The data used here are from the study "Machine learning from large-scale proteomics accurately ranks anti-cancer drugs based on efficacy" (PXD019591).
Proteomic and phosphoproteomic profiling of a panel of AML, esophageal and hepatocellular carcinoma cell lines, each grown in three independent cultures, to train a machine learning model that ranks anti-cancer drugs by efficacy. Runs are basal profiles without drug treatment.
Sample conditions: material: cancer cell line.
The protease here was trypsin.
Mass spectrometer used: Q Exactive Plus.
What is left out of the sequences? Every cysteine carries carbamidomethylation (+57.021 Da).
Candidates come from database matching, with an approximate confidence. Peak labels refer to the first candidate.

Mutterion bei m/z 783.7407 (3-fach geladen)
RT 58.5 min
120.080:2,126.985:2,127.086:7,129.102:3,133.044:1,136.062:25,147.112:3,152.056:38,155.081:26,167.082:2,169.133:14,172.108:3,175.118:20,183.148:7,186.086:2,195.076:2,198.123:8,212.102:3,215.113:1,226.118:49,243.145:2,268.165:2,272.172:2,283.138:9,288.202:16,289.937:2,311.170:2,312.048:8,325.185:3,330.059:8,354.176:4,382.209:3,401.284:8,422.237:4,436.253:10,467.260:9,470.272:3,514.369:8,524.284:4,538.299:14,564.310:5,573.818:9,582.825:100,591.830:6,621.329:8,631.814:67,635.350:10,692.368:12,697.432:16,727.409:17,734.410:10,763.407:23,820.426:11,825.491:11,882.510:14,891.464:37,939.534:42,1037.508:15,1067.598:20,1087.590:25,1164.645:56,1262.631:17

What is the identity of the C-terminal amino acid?
Arginine, symbol R.

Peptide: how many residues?
Length: 26 residues.

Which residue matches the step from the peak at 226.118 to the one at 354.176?
Here the gap is 128.058, a match for glutamine (Q) with its residue mass of 128.059.

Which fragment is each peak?
175.118: y1
288.202: y2
401.284: y3
514.369: y4
1037.508: y10
1262.631: y13
631.814: y13++
226.118: b3
354.176: b4
564.310: b6
635.350: b7
692.368: b8
820.426: b10
891.464: b11
1087.590: b13
697.432: y6-H3PO4
825.491: y8-H3PO4
882.510: y9-H3PO4
939.534: y10-H3PO4
470.272: y10-H3PO4++
1067.598: y12-H3PO4
1164.645: y13-H3PO4
582.825: y13-H3PO4++
198.123: a3
127.086: int(PG-CO)
155.081: int(PG)
186.086: int(AN)
268.165: int(APV)
283.138: int(PGAG)
325.185: int(VPGA)
422.237: int(PVPGA)
436.253: int(PQPI)
467.260: int(PIAGGA)

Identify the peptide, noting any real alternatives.
GAPQPIAGGAAPVPGAGGGANS[Phospho]LLLR
How sure: secure

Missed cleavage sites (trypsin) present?
None present.

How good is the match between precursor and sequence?
We calculate m/z 783.7407, so the error is 0.0 ppm.